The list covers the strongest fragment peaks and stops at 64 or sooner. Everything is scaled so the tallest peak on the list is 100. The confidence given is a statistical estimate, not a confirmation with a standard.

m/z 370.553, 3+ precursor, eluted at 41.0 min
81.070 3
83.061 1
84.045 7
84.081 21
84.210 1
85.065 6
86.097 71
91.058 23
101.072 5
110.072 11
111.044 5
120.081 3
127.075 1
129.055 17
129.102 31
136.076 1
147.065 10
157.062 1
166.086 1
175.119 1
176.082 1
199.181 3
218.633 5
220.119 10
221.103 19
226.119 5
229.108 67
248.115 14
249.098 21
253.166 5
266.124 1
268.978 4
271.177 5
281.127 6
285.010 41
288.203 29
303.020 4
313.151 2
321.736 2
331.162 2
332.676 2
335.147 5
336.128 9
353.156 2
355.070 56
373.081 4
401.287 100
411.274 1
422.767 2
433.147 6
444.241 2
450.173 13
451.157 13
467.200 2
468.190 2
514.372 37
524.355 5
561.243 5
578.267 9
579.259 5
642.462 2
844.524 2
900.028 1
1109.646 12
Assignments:
- 288.20: y2+
- 401.29: y3+
- 514.37: y4+
- 642.46: y5+
- 321.74: y5++
- 844.52: y7+
- 422.77: y7++
- 266.12: b2+
- 353.16: b3+
- 468.19: b4+
- 271.18: y2-NH3+
- 248.12: b2-H2O+
- 249.10: b2-NH3+
- 335.15: b3-H2O+
- 336.13: b3-NH3+
- 450.17: b4-H2O+
- 451.16: b4-NH3+
- 578.27: b5-H2O+
- 579.26: b5-NH3+
- 101.07: a1+
- 1109.65: prec+
- 313.15: internal SDK-H2O
- 331.16: internal SDK
- 444.24: internal SDKI
- 84.05: imm. Q-NH3
- 84.08: imm. K-NH3
- 86.10: imm. L/I
- 110.07: imm. H
First choice: QHSDKIIRL (prob. 99%)
PTMs: none; Molecular formula: C48H84N16O14; Theoretical neutral mass: 1108.6353 Da; Cleavages seen: 6 of 8; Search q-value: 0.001; From protein: Dual specificity protein kinase TTK (TTK, P33981); Protein positions: 580-588; Organism: Homo sapiens; Measured neutral mass: 1108.637 Da; Residues whose order the peaks leave open: Q1-H2, R8-L9

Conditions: Sample origin: Homo sapiens. Conditions of this sample: extract: MHC class I immunoprecipitated peptides. No protease step here; the peptides were measured undigested. The instrument in this experiment was orbitrap.